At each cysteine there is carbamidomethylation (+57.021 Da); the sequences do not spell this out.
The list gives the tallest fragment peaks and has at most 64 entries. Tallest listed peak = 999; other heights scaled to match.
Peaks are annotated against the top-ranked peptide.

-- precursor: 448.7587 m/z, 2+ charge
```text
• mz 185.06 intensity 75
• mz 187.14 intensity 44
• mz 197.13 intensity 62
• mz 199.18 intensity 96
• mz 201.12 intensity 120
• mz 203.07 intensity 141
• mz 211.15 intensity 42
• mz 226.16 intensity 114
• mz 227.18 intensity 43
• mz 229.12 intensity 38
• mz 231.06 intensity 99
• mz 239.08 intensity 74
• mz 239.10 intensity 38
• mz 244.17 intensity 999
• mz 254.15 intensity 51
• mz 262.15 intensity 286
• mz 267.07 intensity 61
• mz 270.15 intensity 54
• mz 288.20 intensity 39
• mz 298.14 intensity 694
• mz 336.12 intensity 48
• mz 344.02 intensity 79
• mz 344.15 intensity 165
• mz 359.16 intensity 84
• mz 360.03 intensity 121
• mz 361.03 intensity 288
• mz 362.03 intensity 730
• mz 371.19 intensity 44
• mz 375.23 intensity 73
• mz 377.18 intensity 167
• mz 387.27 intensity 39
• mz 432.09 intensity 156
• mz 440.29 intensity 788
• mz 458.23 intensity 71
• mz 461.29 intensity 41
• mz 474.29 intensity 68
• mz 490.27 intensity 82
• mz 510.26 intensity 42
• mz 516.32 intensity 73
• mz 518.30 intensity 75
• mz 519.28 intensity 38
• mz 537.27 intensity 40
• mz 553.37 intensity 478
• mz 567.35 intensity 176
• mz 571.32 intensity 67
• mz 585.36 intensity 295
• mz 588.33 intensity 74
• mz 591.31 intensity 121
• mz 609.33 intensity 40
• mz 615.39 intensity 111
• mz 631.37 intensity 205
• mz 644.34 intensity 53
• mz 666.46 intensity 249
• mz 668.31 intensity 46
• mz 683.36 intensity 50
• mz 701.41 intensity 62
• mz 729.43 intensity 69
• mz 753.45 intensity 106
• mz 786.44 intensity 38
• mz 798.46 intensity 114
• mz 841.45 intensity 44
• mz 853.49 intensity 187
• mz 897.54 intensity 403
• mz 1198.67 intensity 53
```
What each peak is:
203.07: a2
226.16: y2-H2O
231.06: b2
244.17: y2
344.15: b3
440.29: y4
553.37: y5
666.46: y6
Possible sequences:
  [Formyl]-DSLLPVPK: 0.65
  DS[Formyl]LLPVPK: 0.20
The site of the modification is ambiguous.
Protein: UTP--glucose-1-phosphate uridylyltransferase (SMACR_04810, A0A8S8ZWD4); Protein positions: 215-222; Taxon: Sordaria macrospora; Neutral mass: 895.503 Da

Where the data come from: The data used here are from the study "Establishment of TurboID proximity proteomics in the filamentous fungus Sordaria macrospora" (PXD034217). Biological source: Sordaria macrospora. Conditions of this sample: material: mycelium; medium: Sordaria Westergaard's medium with 50 nM biotin and 40 mg/L arginine; time: 4 days growth; treatment: biotin boost 10 µM, 30 min; extract: biotin affinity purification (Strep-Tactin). Proteins were subjected to digestion with trypsin. Instrument of acquisition: Q Exactive HF. Multiply charged fragments may be listed at their singly charged m/z, since the data were charge-deconvoluted.